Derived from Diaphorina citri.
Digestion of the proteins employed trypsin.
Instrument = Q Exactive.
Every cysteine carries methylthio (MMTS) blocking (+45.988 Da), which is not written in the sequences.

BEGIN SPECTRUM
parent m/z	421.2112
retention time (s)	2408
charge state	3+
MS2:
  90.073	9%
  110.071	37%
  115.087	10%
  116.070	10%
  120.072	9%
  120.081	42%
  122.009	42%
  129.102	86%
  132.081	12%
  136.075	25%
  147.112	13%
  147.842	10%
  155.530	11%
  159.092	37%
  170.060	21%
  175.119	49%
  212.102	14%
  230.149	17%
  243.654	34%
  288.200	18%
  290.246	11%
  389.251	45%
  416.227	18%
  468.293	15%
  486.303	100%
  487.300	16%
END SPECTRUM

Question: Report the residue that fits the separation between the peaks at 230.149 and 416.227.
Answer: The step is 186.078; tryptophan (W) has residue mass 186.079 and matches it.

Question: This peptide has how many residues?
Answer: 10 residues in total.

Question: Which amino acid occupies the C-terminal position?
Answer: R, that is, arginine.

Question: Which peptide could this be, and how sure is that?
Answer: TKWPNCPTIR - 99%

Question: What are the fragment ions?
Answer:
m/z 175.119: y1
m/z 288.200: y2
m/z 389.251: y3
m/z 486.303: y4
m/z 243.654: y4++
m/z 230.149: b2
m/z 416.227: b3
m/z 468.293: y4-H2O
m/z 212.102: PN internal
m/z 159.092: imm W

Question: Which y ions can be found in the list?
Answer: y1, y2, y3 and y4.

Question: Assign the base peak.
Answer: The peak at m/z 486.303 comes from y4, that is, the last 4 residues (PTIR), charge 1+.